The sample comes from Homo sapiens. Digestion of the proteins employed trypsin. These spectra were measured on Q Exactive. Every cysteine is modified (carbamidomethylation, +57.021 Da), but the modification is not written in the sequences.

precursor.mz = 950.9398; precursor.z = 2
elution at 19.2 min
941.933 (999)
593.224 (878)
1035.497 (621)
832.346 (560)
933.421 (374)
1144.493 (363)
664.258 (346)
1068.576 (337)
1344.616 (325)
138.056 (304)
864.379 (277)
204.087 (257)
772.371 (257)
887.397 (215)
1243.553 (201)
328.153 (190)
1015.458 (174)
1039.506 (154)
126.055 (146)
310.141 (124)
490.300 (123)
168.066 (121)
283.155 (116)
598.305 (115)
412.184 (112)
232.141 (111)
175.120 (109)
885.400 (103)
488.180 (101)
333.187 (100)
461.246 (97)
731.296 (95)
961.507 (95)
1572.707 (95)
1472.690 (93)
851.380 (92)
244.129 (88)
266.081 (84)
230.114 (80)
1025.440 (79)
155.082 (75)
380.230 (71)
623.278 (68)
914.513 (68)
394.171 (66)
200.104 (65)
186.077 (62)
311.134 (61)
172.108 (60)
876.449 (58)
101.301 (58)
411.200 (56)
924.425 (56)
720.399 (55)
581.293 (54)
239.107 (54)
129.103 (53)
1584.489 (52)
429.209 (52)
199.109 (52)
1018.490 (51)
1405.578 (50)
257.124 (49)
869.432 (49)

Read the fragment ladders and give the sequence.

The precursor ion (m/z 950.9398, charge 2+) has a neutral mass of 1899.865 Da.

y ions read from the C-terminal end; the starting point is water plus a proton (19.018):
y1 175.120: +156.102 = R
y2 232.141: +57.021 = G
y3 333.187: +101.046 = T
y4 461.246: +128.059 = Q
y5 598.305: +137.059 = H
y7 772.371: +174.066 = tentatively S + S
y8 887.397: +115.026 = D
y9 1015.458: +128.061 = Q
y10 1144.493: +129.035 = E
y11 1243.553: +99.060 = V
y12 1344.616: +101.063 = T
y13 1472.690: +128.074 = Q
From the final y ion to the full peptide (MH+): 428.18 = a gap of unknown composition

The b-ion series, read from the N-terminus, with a start of 1.007 (one proton):
b2 200.104: +199.097 = tentatively A + Q, order unknown
b3 257.124: +57.020 = G
b5 429.209: +172.085 = tentatively A + T, order unknown

These singly charged ions give only part of the sequence: {199.097}G{172.085}QTVEQD{174.066}HQTGR.

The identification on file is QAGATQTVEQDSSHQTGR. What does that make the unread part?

- QA: calculated 199.096, observed 199.097
- AT: calculated 172.085, observed 172.085
- SS: calculated 174.064, observed 174.066
Whole peptide: calculated 1899.867 Da, measured 1899.865.

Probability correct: 99%
Explained peaks: 172.108: a2+; 175.120: y1+; 200.104: b2+; 230.114: internal-GAT; 232.141: y2+; 257.124: b3+; 311.134: b4-NH3+; 333.187: y3+; 411.200: b5-H2O+; 412.184: b5-NH3+; 429.209: b5+; 461.246: y4+; 598.305: y5+; 772.371: y7+; 887.397: y8+; 941.933: prec-H2O++; 1015.458: y9+; 1144.493: y10+; 1243.553: y11+; 1344.616: y12+; 1472.690: y13+